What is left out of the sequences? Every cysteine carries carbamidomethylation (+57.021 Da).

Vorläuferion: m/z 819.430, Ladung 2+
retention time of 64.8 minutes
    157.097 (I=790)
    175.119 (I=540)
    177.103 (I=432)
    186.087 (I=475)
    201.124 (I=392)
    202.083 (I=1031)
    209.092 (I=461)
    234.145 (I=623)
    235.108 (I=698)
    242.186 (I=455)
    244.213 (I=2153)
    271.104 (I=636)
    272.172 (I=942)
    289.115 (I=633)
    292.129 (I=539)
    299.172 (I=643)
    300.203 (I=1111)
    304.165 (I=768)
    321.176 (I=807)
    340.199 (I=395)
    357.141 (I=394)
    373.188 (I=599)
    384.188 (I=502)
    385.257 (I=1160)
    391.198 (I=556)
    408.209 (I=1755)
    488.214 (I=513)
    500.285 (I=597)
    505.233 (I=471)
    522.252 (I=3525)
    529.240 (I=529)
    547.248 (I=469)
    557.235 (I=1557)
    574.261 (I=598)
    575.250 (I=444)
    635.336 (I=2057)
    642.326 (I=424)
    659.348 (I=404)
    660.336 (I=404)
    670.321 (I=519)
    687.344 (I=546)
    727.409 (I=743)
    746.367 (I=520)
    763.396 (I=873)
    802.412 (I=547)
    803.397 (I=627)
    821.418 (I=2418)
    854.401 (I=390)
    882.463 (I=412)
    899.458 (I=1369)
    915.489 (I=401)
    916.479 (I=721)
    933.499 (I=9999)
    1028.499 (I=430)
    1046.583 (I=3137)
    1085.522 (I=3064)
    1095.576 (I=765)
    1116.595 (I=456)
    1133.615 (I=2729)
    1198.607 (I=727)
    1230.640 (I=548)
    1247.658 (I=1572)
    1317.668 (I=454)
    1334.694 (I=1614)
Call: VGFSNSIIGQINSSSK (0.99)
Chemical formula: C70H116N20O25
Calculated monoisotopic mass: 1636.8420 Da
Bonds covered: 12 of 15
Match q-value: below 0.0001
Source protein: Sulfotransferase (EHI_140740, C4M3P6)
Position in protein: 172-187
Observed mass: 1636.845 Da
Order not shown by the fragments: V1-G2, I8-G9, S15-K16
Peak annotations:
    157.097 (I=790) <b2>
    175.119 (I=540) <?>
    177.103 (I=432) <?>
    186.087 (I=475) <int GQ>
    201.124 (I=392) <int SI>
    202.083 (I=1031) <int SN>
    209.092 (I=461) <?>
    234.145 (I=623) <y2>
    235.108 (I=698) <int FS>
    242.186 (I=455) <?>
    244.213 (I=2153) <?>
    271.104 (I=636) <int SNS-H2O>
    272.172 (I=942) <?>
    289.115 (I=633) <int SNS>
    292.129 (I=539) <int GFS>
    299.172 (I=643) <int IGQ>
    300.203 (I=1111) <?>
    304.165 (I=768) <b3>
    321.176 (I=807) <y3>
    340.199 (I=395) <?>
    357.141 (I=394) <?>
    373.188 (I=599) <b4-H2O>
    384.188 (I=502) <?>
    385.257 (I=1160) <?>
    391.198 (I=556) <b4>
    408.209 (I=1755) <y4>
    488.214 (I=513) <b5-NH3>
    500.285 (I=597) <?>
    505.233 (I=471) <?>
    522.252 (I=3525) <y5>
    529.240 (I=529) <?>
    547.248 (I=469) <?>
    557.235 (I=1557) <?>
    574.261 (I=598) <b6-H2O>
    575.250 (I=444) <b6-NH3>
    635.336 (I=2057) <y6>
    642.326 (I=424) <?>
    659.348 (I=404) <?>
    660.336 (I=404) <?>
    670.321 (I=519) <?>
    687.344 (I=546) <b7-H2O>
    727.409 (I=743) <?>
    746.367 (I=520) <y7-NH3>
    763.396 (I=873) <y7>
    802.412 (I=547) <y8-H2O>
    803.397 (I=627) <?>
    821.418 (I=2418) <?>
    854.401 (I=390) <?>
    882.463 (I=412) <?>
    899.458 (I=1369) <?>
    915.489 (I=401) <y9-H2O>
    916.479 (I=721) <y9-NH3>
    933.499 (I=9999) <y9>
    1028.499 (I=430) <?>
    1046.583 (I=3137) <y10>
    1085.522 (I=3064) <?>
    1095.576 (I=765) <?>
    1116.595 (I=456) <b11>
    1133.615 (I=2729) <y11>
    1198.607 (I=727) <?>
    1230.640 (I=548) <b12>
    1247.658 (I=1572) <y12>
    1317.668 (I=454) <b13>
    1334.694 (I=1614) <y13>

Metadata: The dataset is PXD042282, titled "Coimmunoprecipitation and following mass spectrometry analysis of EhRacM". Derived from Entamoeba histolytica HM-1:IMSS. Experimental condition: strain: HM-1:IMSS; material: trophozoites; genotype: empty vector (pEhEx-HA mock); treatment: DSP crosslinking; medium: BIS medium; extract: anti-HA co-immunoprecipitation eluate. The sample was digested using trypsin. Tandem mass spectra were obtained on Orbitrap Fusion Lumos.